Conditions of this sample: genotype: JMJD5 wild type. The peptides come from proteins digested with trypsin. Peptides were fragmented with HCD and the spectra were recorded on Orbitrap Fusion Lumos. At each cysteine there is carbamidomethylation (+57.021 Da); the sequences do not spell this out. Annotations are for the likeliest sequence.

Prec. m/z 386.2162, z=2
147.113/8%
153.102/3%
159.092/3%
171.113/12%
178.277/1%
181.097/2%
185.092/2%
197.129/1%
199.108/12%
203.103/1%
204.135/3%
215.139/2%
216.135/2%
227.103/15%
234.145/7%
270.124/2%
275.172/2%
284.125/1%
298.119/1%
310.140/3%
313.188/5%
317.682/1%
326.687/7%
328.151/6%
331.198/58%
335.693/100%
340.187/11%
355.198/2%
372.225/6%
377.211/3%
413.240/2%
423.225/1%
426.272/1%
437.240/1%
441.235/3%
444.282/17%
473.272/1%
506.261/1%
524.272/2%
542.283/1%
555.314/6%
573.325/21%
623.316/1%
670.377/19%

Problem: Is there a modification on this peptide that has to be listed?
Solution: None.

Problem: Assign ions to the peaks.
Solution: y1 (147.113) | y2 (234.145) | y3 (331.198) | y4 (444.282) | y5 (573.325) | y6 (670.377) | y6++ (335.693) | b2 (199.108) | b3 (328.151) | b4 (441.235) | y2-H2O (216.135) | y3-H2O (313.188) | y4-H2O (426.272) | y5-H2O (555.314) | y6-H2O++ (326.687) | b2-H2O (181.097) | b3-H2O (310.140) | b4-H2O (423.225) | a2 (171.113) | a4 (413.240) | prec-H2O++ (377.211) | internal-PS (185.092) | internal-PE (227.103) | internal-PEI (340.187) | internal-PEIP (437.240) | internal-PEIPS (524.272)

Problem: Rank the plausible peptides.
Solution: TPEIPSK
Reliability: highly likely
Alternatives: TPELPSK [less likely]
These differ only by I and L, which have the same mass.

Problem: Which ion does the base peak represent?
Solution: You are looking at y6++ at m/z 335.693, which corresponds to the last 6 residues (PEIPSK), charge 2+.